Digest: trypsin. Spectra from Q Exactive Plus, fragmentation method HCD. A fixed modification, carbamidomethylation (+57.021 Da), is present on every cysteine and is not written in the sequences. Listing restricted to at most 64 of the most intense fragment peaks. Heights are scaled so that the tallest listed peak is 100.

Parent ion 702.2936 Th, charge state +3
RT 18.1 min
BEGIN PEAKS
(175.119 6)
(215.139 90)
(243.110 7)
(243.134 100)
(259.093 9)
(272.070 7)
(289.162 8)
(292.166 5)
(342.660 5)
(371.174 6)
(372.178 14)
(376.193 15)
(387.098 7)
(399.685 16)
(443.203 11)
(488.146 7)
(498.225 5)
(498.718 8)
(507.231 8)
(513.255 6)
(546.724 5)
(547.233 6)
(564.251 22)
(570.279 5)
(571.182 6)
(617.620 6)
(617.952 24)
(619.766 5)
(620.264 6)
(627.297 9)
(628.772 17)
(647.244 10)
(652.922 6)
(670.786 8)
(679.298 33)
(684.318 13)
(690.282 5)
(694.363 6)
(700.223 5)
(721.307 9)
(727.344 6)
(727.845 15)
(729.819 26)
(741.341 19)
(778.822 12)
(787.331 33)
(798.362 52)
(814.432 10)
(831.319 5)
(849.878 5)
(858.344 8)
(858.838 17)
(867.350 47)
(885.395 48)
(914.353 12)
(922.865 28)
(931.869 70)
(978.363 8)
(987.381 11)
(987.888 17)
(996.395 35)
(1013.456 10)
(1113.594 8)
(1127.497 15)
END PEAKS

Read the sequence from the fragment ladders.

Neutral mass 2103.859 Da (precursor m/z 702.2936, 3+).

For the y series, read from the C-terminus and start from water plus a proton (19.018):
y1 175.119: +156.101 = R
y2 289.162: +114.043 = N
y3 376.193: +87.031 = S
y4 513.255: +137.062 = H
y5 570.279: +57.024 = G
y6 627.297: +57.018 = G
y7 684.318: +57.021 = G
y8 741.341: +57.023 = G
y9 798.362: +57.021 = G
y10 885.395: +87.033 = S
y11 1013.456: +128.061 = Q
y12 1127.497: +114.041 = N
Intact peptide (MH+) less the final y ion: 977.37 = a gap of unknown composition

Reading the b ions from the N-terminus, with a proton (1.007) as the start:
b2 243.134: +242.127 = a gap (could be E + L/I, or K + N, in either order)
b3 372.178: +129.044 = E
b? 978.363: +606.185 = a gap of unknown composition

Reading, N- to C-terminus: (242.127 Da)E(606.185 Da)NQSGGGGGHSNR (unresolved stretches are given as masses).

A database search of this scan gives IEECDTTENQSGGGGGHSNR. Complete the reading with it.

The gap of 242.127 is IE, calculated 242.127.
The gap of 606.185 is C(cam)DTTE, calculated 606.196.
Calculated mass 2103.851 Da; observed 2103.859 Da.

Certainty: 99%
Interpreted peaks: y1 at 175.119, a2 at 215.139, internal NQ at 243.110, b2 at 243.134, internal EE at 259.093, y2 at 289.162, y7^2 at 342.660, y8^2 at 371.174, b3 at 372.178, y3 at 376.193, y9^2 at 399.685, y10^2 at 443.203, y11-18^2 at 498.225, y11-17^2 at 498.718, y11^2 at 507.231, y4 at 513.255, y12^2 at 564.251, y5 at 570.279, y13-18^2 at 619.766, y13-17^2 at 620.264, y6 at 627.297, y13^2 at 628.772, y14-17^2 at 670.786, y14^2 at 679.298, y7 at 684.318, y15-17^2 at 721.307, y15^2 at 729.819, y8 at 741.341, y16-17^2 at 778.822, y16^2 at 787.331, y9 at 798.362, b7-18 at 831.319, y17-18^2 at 858.344, y17-17^2 at 858.838, y17^2 at 867.350, y10 at 885.395, y18-18^2 at 922.865, y18^2 at 931.869, b8 at 978.363, y19-18^2 at 987.381, y19-17^2 at 987.888, y19^2 at 996.395, y11 at 1013.456, y12 at 1127.497